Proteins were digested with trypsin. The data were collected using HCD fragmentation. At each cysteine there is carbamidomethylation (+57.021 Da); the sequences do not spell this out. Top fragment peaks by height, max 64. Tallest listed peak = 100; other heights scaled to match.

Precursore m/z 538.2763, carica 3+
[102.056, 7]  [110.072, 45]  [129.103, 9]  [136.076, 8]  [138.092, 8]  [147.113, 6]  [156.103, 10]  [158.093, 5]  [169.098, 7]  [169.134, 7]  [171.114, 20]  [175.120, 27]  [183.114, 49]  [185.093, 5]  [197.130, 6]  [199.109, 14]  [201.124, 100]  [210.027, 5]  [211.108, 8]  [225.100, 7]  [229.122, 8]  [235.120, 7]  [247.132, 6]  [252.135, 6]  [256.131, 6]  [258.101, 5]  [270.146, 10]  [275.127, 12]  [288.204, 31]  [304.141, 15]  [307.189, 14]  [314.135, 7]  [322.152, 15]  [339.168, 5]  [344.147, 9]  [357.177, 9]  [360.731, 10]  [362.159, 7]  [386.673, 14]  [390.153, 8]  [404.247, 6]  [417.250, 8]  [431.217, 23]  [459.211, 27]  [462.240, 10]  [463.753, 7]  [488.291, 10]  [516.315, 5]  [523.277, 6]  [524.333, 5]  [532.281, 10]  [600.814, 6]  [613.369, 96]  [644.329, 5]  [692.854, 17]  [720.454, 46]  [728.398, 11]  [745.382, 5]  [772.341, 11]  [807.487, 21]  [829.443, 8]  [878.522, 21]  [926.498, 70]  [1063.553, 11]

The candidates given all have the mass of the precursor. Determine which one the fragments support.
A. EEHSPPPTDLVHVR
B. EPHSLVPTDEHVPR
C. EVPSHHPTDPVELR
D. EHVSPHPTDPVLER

EVPSHHPTDPVELR, choice C. A count of matched b and y ions gives 1 for A, 1 for B, 16 for C and 11 for D.

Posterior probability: 99%
What each peak is: [(102.056, "a_1"), (110.072, "imm H"), (158.093, "y_1-NH3"), (169.134, "internal VP-CO"), (175.120, "y_1"), (185.093, "internal PS"), (197.130, "internal VP"), (201.124, "a_2"), (211.108, "b_2-H2O"), (225.100, "internal SH"), (229.122, "b_2"), (235.120, "internal HP"), (247.132, "internal HH-CO"), (275.127, "internal HH"), (288.204, "y_2"), (304.141, "internal PSH-H2O"), (307.189, "y_5++"), (314.135, "internal PTD"), (322.152, "internal PSH"), (344.147, "internal SHH-H2O"), (362.159, "internal SHH"), (417.250, "y_3"), (459.211, "internal PSHH"), (462.240, "y_12+++"), (463.753, "y_8++"), (516.315, "y_4"), (523.277, "y_9-H2O++"), (532.281, "y_9++"), (600.814, "y_10++"), (613.369, "y_5"), (644.329, "y_11++"), (692.854, "y_12++"), (728.398, "y_6"), (829.443, "y_7"), (926.498, "y_8"), (1063.553, "y_9")]
Apparently also in the isolation window: TPASPVVHIR, charge 2, m/z 538.82; its peaks: b_2 199.109, b_3 270.146, b_4 357.177, y_4 524.333, y_6 720.454, y_7 807.487, y_8 878.522